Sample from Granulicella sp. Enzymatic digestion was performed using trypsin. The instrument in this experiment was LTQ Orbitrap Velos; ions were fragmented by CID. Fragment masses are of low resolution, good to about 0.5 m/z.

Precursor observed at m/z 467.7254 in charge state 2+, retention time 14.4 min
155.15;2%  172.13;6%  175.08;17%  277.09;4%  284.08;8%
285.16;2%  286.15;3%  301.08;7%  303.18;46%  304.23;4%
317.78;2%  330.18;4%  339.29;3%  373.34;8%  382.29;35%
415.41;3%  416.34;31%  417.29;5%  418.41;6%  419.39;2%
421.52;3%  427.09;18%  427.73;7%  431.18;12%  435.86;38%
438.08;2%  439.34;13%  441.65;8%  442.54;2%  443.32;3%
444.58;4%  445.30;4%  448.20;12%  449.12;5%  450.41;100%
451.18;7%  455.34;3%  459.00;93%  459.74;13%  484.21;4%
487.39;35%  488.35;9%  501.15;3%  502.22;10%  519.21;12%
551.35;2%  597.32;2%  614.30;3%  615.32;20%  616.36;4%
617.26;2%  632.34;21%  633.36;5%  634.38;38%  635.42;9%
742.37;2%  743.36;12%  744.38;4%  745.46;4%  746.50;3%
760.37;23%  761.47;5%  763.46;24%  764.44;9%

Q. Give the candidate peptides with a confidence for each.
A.
1. GNEM[Oxidation]ALQR [99%]

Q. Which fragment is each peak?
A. {"175.08": "y(1)", "303.18": "y(2)", "416.34": "y(3)", "487.39": "y(4)", "634.38": "y(5)", "763.46": "y(6)", "382.29": "y(6)++", "439.34": "y(7)++", "172.13": "b(2)", "301.08": "b(3)", "448.20": "b(4)", "519.21": "b(5)", "632.34": "b(6)", "760.37": "b(7)", "286.15": "y(2)-NH3", "745.46": "y(6)-H2O", "155.15": "b(2)-NH3", "284.08": "b(3)-NH3", "431.18": "b(4)-NH3", "501.15": "b(5)-H2O", "502.22": "b(5)-NH3", "614.30": "b(6)-H2O", "615.32": "b(6)-NH3", "742.37": "b(7)-H2O", "743.36": "b(7)-NH3", "459.00": "precursor-H2O++", "417.29": "y(3) isotope", "488.35": "y(4) isotope", "633.36": "b(6) isotope", "635.42": "y(5) isotope", "744.38": "b(7)-NH3 isotope", "761.47": "b(7) isotope", "764.44": "y(6) isotope"}

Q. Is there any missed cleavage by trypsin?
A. No.